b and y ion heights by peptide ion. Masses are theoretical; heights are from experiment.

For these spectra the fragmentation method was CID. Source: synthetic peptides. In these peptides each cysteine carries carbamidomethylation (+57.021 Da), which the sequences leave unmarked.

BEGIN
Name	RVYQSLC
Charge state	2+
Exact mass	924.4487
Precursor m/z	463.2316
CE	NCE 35
mz	rel. int.	label
179.048	480	y1
256.177	30	b2
292.133	100	y2
317.669	10	b5++
374.211	50	b6++
379.165	110	y3
419.240	50	b3
507.223	30	y4
547.299	140	b4
634.331	100	b5
670.286	20	y5
747.415	1000	b6
END

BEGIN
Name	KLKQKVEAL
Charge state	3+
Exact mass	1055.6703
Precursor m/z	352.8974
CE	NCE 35
mz	rel. int.	label
132.102	159	y1
203.139	29	y2
313.721	14	b5++
332.182	377	y3
344.205	72	y6++
427.777	72	b7++
463.295	1000	b8++
464.795	116	y8++
END

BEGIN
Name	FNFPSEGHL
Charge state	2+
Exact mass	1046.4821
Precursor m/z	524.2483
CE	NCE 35
mz	rel. int.	label
228.116	20	y4++
262.119	620	b2
320.158	20	y6++
326.182	50	y3
393.693	160	y7++
409.187	450	b3
450.714	30	y8++
455.225	20	y4
458.701	40	b8++
506.240	90	b4
542.257	80	y5
639.310	1000	y6
722.314	10	b6
786.378	610	y7
900.421	20	y8
END

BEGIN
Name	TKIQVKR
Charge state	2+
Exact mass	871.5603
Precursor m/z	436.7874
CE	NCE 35
mz	rel. int.	label
175.119	220	y1
230.150	250	b2
303.214	60	y2
322.216	100	y5++
343.234	180	b3
349.732	10	b6++
386.264	170	y6++
402.282	150	y3
471.293	20	b4
530.341	480	y4
570.361	50	b5
643.425	1000	y5
698.456	90	b6
END

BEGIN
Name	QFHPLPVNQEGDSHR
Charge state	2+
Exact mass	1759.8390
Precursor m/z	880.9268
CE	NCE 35
mz	rel. int.	label
399.210	370	y3
413.193	160	b3
414.683	40	y7++
471.705	10	y8++
569.765	60	y10++
571.258	120	y5
595.801	20	b10++
623.330	100	b5
624.312	40	b11++
626.307	40	y11++
674.834	310	y12++
700.301	30	y6
725.341	30	b13++
743.363	1000	y13++
793.871	20	b14++
816.898	30	y14++
819.451	70	b7
828.359	70	y7
933.494	10	b8
942.402	100	y8
1041.471	10	y9
1138.524	680	y10
1190.595	30	b10
1251.608	70	y11
1348.660	780	y12
1362.644	70	b12
1449.676	10	b13
1485.719	20	y13
1586.735	10	b14
END